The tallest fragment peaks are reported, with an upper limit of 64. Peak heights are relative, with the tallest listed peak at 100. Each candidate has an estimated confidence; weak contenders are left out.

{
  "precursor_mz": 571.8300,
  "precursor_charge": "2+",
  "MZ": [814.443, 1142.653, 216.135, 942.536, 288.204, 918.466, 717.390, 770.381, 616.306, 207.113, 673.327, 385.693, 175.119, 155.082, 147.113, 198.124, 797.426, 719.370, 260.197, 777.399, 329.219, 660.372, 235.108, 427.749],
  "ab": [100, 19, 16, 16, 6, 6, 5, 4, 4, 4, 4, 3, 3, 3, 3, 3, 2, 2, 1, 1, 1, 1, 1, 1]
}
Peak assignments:
- 814.443: y(8)
- 1142.653: precursor
- 216.135: internal SK
- 942.536: y(9)
- 288.204: y(2)
- 717.390: y(7)
- 175.119: y(1)
- 155.082: internal PG
- 198.124: internal SK-H2O
- 329.219: b(3)
- 660.372: y(6)
Peptide: LSKPGTAAELR
Confidence: 99%
Modifications: none; Elemental formula: C49H87N15O16; Monoisotopic mass: 1141.6455 Da; Share of listed intensity explained: 82%; Cleavages seen: 6 of 10; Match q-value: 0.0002; Precursor neutral mass: 1141.645 Da; Stretches of unproven order: L1-S2, T6-E9

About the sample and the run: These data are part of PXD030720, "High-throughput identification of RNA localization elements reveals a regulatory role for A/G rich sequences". Sample from Mus musculus. The sample: material: RNA pull-down eluate from differentiated neuronal cell lysate; extract: desthiobiotinylated RNA affinity purification. The enzyme used for digestion was trypsin. The mass spectrometer was Q Exactive HF. Fragment peaks have been charge-reduced to 1+ wherever their charge could be determined.